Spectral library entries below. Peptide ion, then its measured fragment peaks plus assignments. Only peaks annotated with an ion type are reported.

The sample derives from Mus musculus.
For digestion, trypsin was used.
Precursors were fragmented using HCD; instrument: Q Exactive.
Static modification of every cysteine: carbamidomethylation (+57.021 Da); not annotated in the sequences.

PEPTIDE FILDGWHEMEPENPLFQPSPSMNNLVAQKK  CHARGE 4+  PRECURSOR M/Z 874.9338
261.161 <27> b_2
276.135 <14> FQ internal
313.153 <5> QPS internal
325.187 <5> NPL internal
341.147 <32> PEN internal
358.215 <8> PLF internal
369.178 <4> PSPS internal
438.196 <4> PENP internal
474.303 <17> y_4
486.271 <17> PLFQ internal
489.267 <5> b_4
573.369 <6> y_5
615.339 <50> y_11^2
633.676 <19> y_17^3
658.855 <6> y_12^2
707.380 <100> y_13^2
747.050 <6> y_20^3
762.401 <22> y_14-18^2
762.902 <43> y_14-17^2
790.842 <4> b_13-18^2
799.849 <8> b_13^2
844.945 <28> y_15^2
848.373 <6> b_14^2
851.429 <5> b_7-18
869.432 <4> b_7
901.488 <8> y_16^2
914.549 <6> y_8
950.014 <45> y_17^2
969.447 <5> b_16-18^2
1007.034 <7> y_18^2
1120.081 <6> y_20^2
1129.521 <7> b_9
1130.526 <7> b_9 isotope
1132.612 <5> y_10
1134.526 <6> b_19^2
1229.669 <32> y_11
1258.558 <71> b_10
1413.756 <85> y_13
1484.662 <13> b_12
1524.795 <8> y_14-17
1598.700 <22> b_13
Confidence: 99%

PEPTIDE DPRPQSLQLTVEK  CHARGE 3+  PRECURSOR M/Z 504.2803
129.103 <84> y_1-18
130.087 <46> y_1-17
147.113 <84> y_1
185.093 <16> a_2
258.145 <43> y_2-18
276.156 <41> y_2
297.655 <22> b_5^2
332.163 <34> b_6-18^2
341.171 <28> b_6^2
350.206 <18> y_6-18^2
369.189 <19> b_3
375.227 <31> y_3
388.708 <14> b_7-18^2
461.742 <10> b_8^2
476.273 <71> y_4
479.274 <44> PRPQ internal
566.306 <98> a_5
571.353 <11> y_5-18
589.357 <100> y_5
594.302 <18> b_5
649.873 <11> y_11^2
663.320 <37> b_6-18
664.313 <12> b_6-17
679.390 <46> PRPQSL internal
681.329 <65> b_6
699.406 <27> y_6-18
700.391 <81> y_6-17
717.416 <94> y_6
794.414 <17> b_7
922.472 <12> b_8
Confidence: 99%